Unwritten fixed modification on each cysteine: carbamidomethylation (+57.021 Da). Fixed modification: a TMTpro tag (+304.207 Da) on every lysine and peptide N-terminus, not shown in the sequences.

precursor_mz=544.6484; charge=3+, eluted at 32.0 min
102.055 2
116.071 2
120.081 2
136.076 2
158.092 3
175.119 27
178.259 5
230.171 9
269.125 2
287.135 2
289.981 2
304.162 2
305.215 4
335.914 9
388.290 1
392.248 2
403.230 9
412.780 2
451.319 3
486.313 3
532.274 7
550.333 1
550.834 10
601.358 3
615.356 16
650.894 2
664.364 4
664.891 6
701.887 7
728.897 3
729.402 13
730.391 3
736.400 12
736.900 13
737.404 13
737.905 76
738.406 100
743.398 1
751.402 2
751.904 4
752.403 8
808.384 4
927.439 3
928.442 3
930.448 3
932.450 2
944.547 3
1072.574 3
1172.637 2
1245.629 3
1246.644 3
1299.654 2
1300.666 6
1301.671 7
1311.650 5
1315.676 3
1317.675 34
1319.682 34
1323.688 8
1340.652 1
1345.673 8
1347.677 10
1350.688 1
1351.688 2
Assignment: SKFEEVER
P(correct): 99%
Chemical formula: C60[13C]14H120N14[15N]4O22
Backbone bonds with an ion: 7 of 7
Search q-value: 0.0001
Species: Mus musculus
Order taken from the database: none
Assigned peaks: 102.055 (E immonium) | 120.081 (F immonium) | 158.092 (y1-17) | 175.119 (y1) | 287.135 (y2-17) | 304.162 (y2) | 305.215 (intact tag) | 392.248 (b1) | 403.230 (y3) | 412.780 (b2^2+) | 486.313 (b3^2+) | 532.274 (y4) | 550.834 (b4^2+) | 615.356 (b5^2+) | 664.891 (b6^2+) | 808.384 (y6)

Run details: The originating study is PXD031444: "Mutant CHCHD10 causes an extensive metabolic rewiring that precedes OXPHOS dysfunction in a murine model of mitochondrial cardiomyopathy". Species: Mus musculus. The study asks how mutant CHCHD10 drives metabolic rewiring and the mitochondrial integrated stress response in the heart before bioenergetic failure. Heart tissue from CHCHD10 knock-in mutant mice and wild-type controls was profiled by proteomics. Recorded for this sample: material: heart. Peptides were produced with trypsin as the protease. Setup: Orbitrap Fusion Lumos, HCD.